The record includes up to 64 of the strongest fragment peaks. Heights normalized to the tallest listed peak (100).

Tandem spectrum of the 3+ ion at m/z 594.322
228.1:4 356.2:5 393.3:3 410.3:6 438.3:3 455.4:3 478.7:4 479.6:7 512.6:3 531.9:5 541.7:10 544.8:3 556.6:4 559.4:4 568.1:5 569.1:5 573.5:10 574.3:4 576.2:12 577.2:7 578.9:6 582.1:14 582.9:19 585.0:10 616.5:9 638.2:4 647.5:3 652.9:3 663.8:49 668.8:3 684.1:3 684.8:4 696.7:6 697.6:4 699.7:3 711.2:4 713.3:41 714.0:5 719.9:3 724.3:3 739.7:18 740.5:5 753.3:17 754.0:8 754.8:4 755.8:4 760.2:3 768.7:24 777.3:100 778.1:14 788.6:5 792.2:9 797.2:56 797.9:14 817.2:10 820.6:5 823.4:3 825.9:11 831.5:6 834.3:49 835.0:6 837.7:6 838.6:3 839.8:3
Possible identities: {"LNQVMLYVDDVEK[+8.0142]AK[+8.0142]": "near certain, 99%"}
Theoretical neutral mass: 1779.9412 Da
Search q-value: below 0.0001
Protein match: Glyoxalase family protein (NWMN_1416, A0A0H3K8N6)
Measured neutral mass: 1779.944 Da
Order taken from the database: M5-L6, Y7-K15
Fragment ions: 541.7: y9^2+, 663.8: y11^2+, 713.3: y12^2+, 777.3: y13^2+, 834.3: y14^2+, 228.1: b2, 356.2: b3

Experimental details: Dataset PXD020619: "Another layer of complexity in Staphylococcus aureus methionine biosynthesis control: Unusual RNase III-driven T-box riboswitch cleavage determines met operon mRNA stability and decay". organism=Staphylococcus aureus subsp. aureus str. Newman. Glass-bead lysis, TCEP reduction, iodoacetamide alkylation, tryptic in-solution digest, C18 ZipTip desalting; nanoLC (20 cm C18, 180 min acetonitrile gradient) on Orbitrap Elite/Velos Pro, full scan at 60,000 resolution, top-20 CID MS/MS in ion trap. Digestion was done with trypsin. The data were collected using CID fragmentation. Fragment m/z values are accurate only to about 0.5.